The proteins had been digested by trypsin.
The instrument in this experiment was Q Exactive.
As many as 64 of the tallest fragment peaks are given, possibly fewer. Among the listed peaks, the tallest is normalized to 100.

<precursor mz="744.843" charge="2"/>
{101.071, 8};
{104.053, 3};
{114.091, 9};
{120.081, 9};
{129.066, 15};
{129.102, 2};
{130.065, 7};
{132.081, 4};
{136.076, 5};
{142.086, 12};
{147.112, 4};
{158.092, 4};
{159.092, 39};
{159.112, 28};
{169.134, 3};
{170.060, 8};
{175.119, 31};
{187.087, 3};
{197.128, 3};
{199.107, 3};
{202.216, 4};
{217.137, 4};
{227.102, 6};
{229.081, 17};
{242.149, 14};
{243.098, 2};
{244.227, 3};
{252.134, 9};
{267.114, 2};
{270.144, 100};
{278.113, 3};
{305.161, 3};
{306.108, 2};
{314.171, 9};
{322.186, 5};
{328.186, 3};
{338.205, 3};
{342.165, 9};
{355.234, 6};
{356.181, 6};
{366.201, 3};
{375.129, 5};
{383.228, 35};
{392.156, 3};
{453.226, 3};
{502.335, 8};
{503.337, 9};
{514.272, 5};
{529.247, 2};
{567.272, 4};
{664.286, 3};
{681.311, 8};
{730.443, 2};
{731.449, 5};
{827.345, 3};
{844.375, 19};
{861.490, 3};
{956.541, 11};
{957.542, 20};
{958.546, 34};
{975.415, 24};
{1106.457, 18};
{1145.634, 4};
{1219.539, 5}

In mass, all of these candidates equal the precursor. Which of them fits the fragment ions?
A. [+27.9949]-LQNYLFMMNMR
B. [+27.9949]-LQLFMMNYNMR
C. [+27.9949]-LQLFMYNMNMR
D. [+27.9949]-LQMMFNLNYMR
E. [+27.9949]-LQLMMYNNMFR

[+27.9949]-LQLMMYNNMFR, labeled E. In terms of matched b and y ions, the counts are 4 for A, 6 for B, 6 for C, 4 for D and 13 for E.

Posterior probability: 90%
Fragment assignments: b_2 270.14, b_3 383.23, y_1 175.12, y_7 975.42, y_6 844.38, y_8 1106.46, a_2 242.15, b_1 142.09, a_1 114.09, F immonium 120.08, b_2-H2O 252.13, y_5 681.31, Q immonium 101.07, a_3 355.23, y_9 1219.54, b_4 514.27, y_2 322.19, Y immonium 136.08, y_4 567.27, y_1-NH3 158.09, b_3-NH3 366.20, y_5-NH3 664.29, internal YNN 392.16, M immonium 104.05, y_2-NH3 305.16, y_3 453.23, y_6-NH3 827.35, internal YN 278.11